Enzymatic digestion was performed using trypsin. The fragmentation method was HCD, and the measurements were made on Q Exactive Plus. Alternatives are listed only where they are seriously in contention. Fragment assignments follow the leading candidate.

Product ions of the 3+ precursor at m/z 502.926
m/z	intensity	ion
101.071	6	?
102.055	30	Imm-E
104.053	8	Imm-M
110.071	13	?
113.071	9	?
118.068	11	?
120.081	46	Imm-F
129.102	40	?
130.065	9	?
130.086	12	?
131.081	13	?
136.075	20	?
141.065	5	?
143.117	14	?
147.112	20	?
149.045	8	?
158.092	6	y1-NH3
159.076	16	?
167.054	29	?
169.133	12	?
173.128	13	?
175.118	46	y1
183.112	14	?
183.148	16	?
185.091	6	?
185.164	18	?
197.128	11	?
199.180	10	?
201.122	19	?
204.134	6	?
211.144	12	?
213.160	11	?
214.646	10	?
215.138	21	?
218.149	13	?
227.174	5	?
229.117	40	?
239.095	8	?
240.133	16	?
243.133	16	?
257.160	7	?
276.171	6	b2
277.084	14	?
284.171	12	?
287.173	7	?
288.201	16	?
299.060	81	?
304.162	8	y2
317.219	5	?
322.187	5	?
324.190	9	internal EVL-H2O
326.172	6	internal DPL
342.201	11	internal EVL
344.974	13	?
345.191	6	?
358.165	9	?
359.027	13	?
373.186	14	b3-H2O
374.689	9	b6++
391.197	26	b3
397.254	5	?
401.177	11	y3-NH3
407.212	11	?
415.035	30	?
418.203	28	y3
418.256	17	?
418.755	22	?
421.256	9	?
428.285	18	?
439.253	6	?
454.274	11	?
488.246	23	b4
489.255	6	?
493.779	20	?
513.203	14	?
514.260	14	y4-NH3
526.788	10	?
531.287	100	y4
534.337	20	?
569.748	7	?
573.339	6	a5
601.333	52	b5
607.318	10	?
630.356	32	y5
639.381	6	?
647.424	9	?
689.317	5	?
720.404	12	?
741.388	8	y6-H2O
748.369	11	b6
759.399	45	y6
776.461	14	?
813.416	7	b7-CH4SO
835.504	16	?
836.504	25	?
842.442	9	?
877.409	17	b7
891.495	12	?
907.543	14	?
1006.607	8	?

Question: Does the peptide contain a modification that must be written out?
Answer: Modified: yes (oxidation on M6).

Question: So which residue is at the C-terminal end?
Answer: Arginine [R].

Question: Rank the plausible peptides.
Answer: KFDPLM[Oxidation]EVLNER 99%

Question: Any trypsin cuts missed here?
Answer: Yes: after K1 (1 in all).